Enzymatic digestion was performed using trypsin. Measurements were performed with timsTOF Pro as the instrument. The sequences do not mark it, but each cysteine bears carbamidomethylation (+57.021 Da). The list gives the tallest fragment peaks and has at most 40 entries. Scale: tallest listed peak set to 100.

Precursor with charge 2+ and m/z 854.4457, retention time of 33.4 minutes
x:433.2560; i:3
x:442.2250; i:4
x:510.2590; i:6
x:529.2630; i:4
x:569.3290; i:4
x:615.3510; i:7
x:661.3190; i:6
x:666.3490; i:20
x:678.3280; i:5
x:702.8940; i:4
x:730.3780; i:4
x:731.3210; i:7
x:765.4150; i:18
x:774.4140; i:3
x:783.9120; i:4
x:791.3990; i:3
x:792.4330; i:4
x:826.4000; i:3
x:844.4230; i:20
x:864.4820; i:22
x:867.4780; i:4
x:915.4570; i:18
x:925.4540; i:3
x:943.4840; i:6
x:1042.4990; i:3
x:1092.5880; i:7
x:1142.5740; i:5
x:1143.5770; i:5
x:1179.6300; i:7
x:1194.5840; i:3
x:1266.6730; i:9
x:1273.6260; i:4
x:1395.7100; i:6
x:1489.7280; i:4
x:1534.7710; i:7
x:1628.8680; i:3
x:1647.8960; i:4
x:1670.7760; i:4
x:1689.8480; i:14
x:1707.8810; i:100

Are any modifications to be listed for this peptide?
No, there is none to report.

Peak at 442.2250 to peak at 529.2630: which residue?
For a gap of 87.0380, the match is serine (S), with residue mass 87.0320.

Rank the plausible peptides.
AAGLESSDLVVGVDFTK
Est. probability: 99%

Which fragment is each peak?
1707.8810: prec, 864.4820: y8, 666.3490: y6, 765.4150: y7, 1266.6730: y12, 731.3210: b8, 1179.6300: y11, 1092.5880: y10, 510.2590: y4, 943.4840: b10, 1395.7100: y13, 442.2250: b5, 529.2630: b6, 826.4000: b9-18, 774.4140: y15-18^2, 925.4540: b10-18
Likely co-fragmented peptide: TALFMNLANDPTIER (2+, m/z 853.44): 615.3510: y5, 678.3280: b6, 730.3780: y6, 844.4230: y7, 915.4570: y8, 1273.6260: y11